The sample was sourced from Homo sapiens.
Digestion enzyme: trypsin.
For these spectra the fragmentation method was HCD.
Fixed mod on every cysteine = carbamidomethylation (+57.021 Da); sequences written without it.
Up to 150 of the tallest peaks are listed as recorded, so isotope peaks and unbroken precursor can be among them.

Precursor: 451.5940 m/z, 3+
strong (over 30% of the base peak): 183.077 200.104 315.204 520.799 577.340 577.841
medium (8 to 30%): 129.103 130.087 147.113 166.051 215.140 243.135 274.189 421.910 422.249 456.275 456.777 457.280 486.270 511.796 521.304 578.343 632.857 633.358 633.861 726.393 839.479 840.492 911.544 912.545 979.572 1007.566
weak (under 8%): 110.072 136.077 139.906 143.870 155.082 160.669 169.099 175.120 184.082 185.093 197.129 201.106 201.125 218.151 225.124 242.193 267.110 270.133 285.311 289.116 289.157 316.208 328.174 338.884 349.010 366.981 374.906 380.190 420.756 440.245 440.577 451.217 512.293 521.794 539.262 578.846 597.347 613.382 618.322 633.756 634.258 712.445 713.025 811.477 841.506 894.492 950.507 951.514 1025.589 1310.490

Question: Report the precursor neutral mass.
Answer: The expression (m/z − 1.00728) × 3 evaluates to 1351.760 Da.

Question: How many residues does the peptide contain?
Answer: 13 residues long.

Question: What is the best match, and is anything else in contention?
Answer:
1. AQLEAQVRAAPAK (almost certain, 99%)

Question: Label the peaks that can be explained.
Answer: 129.103 = y_1-H2O | 130.087 = y_1-NH3 | 147.113 = y_1 | 169.099 = int(AP) | 183.077 = b_2-NH3 | 184.082 = b_2-NH3 iso1 | 200.104 = b_2 | 201.106 = b_2 iso1 | 201.125 = y_2-NH3 | 215.140 = int(LE-CO) | 218.151 = y_2 | 225.124 = int(LE-H2O) | 243.135 = int(LE) | 315.204 = y_3 | 316.208 = y_3 iso1 | 420.756 = y_8²⁺ | 456.275 = y_9²⁺ | 456.777 = y_9²⁺ iso1 | 457.280 = y_9²⁺ iso2 | 511.796 = y_10-H2O²⁺ | 512.293 = y_10-H2O²⁺ iso1 | 520.799 = y_10²⁺ | 521.304 = y_10²⁺ iso1 | 577.340 = y_11²⁺ | 577.841 = y_11²⁺ iso1 | 578.343 = y_11²⁺ iso2 | 578.846 = y_11²⁺ iso3 | 613.382 = y_6 | 632.857 = y_12-NH3²⁺ | 633.358 = y_12-NH3²⁺ iso1 | 633.861 = y_12-NH3²⁺ iso2 | 712.445 = y_7 | 911.544 = y_9 | 912.545 = y_9 iso1 | 950.507 = b_9-NH3

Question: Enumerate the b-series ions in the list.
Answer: b2.

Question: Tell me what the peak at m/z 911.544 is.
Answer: The peak at m/z 911.544 belongs to y_9, i.e. the last 9 residues (AQVRAAPAK), charge 1+.

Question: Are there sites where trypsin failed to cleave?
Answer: The chain stayed uncut after R8, which makes 1.

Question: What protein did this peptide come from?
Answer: Protein FAM9A (FAM9A, Q8IZU1), residues 58 to 70.